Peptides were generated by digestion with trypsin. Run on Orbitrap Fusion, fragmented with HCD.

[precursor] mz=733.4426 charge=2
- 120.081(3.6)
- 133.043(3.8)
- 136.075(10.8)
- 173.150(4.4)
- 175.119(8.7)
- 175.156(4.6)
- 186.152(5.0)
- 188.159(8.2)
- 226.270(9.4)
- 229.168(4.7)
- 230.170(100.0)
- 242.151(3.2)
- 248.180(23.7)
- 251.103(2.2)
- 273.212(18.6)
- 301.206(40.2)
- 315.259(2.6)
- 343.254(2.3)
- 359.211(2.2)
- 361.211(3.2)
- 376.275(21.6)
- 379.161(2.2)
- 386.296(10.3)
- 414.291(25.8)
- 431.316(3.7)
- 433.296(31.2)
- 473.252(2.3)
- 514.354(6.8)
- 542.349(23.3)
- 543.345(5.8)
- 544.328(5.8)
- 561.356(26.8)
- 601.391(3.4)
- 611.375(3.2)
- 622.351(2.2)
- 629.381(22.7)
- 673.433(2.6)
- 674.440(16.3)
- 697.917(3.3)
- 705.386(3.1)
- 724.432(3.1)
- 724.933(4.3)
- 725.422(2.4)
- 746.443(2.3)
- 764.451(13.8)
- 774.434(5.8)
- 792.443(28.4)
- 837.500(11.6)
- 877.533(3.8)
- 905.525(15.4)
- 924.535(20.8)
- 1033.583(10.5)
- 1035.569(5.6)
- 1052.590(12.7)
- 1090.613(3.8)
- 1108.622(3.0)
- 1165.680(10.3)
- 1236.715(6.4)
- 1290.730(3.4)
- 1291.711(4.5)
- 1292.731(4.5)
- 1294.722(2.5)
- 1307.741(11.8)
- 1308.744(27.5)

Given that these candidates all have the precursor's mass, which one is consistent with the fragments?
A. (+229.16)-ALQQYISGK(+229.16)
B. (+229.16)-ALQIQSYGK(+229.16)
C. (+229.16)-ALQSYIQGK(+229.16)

C

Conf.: confident, 99%
Assigned peaks: [(136.075, "imm(Y)"), (230.170, "intact tag"), (242.151, "int(LQ)"), (251.103, "int(SY)"), (273.212, "a1+"), (301.206, "b1+"), (376.275, "y1+"), (379.161, "int(QSY)"), (386.296, "a2+"), (414.291, "b2+"), (433.296, "y2+"), (514.354, "a3+"), (542.349, "b3+"), (543.345, "y3-H2O+"), (544.328, "y3-NH3+"), (561.356, "y3+"), (611.375, "b4-H2O+"), (629.381, "b4+"), (674.440, "y4+"), (724.432, "parent-H2O++"), (724.933, "parent-NH3++"), (764.451, "a5+"), (774.434, "b5-H2O+"), (792.443, "b5+"), (837.500, "y5+"), (877.533, "a6+"), (905.525, "b6+"), (924.535, "y6+"), (1033.583, "b7+"), (1035.569, "y7-NH3+"), (1052.590, "y7+"), (1090.613, "b8+"), (1165.680, "y8+")]